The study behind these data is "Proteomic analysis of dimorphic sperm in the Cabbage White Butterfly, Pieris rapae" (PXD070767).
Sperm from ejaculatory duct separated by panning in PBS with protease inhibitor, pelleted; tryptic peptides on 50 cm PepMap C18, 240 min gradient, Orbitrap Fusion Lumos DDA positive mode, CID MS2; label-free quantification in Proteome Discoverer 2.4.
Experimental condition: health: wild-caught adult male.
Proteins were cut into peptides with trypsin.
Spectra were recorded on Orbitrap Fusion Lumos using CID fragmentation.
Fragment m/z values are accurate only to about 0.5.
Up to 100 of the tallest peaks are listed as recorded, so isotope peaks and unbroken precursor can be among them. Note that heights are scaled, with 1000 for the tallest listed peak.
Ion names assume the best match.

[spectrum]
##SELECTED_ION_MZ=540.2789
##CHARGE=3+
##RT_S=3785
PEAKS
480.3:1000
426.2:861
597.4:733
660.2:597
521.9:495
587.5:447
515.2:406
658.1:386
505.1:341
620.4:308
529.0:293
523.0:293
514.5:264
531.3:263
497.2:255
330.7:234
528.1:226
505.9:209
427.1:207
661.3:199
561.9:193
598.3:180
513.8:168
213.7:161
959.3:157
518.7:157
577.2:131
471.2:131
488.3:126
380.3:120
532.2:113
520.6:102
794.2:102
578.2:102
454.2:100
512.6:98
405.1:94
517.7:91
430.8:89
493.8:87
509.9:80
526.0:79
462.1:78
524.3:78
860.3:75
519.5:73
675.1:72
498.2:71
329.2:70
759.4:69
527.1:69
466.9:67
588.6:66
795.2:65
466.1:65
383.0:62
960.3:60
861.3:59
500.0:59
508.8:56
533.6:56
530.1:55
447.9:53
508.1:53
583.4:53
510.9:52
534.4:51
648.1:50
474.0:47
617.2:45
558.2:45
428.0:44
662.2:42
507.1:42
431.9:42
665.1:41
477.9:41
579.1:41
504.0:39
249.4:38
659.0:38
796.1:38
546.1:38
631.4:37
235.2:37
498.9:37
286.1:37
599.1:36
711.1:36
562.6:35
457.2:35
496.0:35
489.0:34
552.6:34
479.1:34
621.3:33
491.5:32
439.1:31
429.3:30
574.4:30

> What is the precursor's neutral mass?
Subtract 1.00728 from the m/z and multiply the result by 3: 1617.815 Da.

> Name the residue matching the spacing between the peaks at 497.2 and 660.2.
The spacing comes out at 163.0. That corresponds to tyrosine (Y), residue mass 163.1.

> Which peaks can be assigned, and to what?
213.7 (y4^2); 329.2 (y3); 330.7 (y6^2); 380.3 (y7^2); 426.2 (y4); 427.1 (y4 isotope); 430.8 (b8^2); 471.2 (b9-18^2); 480.3 (b9^2); 497.2 (y5); 498.2 (y5 isotope); 512.6 (y10-18^2); 521.9 (y10^2); 561.9 (b10^2); 577.2 (b5); 597.4 (b11^2); 660.2 (y6); 661.3 (y6 isotope); 759.4 (y7); 860.3 (b8); 959.3 (b9); 960.3 (b9 isotope)

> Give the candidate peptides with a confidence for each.
DKSFVPDAVYAPGPR (0.99)

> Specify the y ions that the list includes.
y3, y4, y5, y6, y7 and y10.

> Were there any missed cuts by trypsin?
Missed cleavages: 1; C-terminal to K2.